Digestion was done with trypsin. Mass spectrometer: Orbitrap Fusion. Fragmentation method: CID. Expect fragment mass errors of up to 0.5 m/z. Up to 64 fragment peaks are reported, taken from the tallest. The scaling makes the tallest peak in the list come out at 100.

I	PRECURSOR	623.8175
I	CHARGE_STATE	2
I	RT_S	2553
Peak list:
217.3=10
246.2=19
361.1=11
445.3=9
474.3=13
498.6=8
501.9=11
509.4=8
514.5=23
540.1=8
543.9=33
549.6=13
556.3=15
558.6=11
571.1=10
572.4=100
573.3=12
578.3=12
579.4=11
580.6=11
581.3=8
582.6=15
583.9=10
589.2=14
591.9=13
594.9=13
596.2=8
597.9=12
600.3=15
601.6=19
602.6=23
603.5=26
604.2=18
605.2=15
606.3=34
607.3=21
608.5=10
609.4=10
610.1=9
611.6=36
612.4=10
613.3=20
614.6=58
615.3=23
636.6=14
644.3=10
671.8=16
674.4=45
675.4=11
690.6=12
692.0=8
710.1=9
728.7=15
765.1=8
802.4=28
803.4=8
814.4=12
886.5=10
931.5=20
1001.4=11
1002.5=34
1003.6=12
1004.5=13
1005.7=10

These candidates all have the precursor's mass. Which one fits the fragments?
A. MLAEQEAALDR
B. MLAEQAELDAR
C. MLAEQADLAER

B
Matched ions (b and y): 9 for A, 15 for B and 10 for C.

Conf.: 0.99
Fragment ions: {"a2": 217.3, "y2": 246.2, "y3": 361.1, "b4": 445.3, "y4": 474.3, "y9++": 501.9, "b5-NH3": 556.3, "y5": 603.5, "parent-H2O++": 614.6, "b6": 644.3, "y6": 674.4, "y6 13C": 675.4, "y7": 802.4, "y7 13C": 803.4, "b8": 886.5, "y8": 931.5, "b9": 1001.4, "y9": 1002.5, "y9 13C": 1003.6}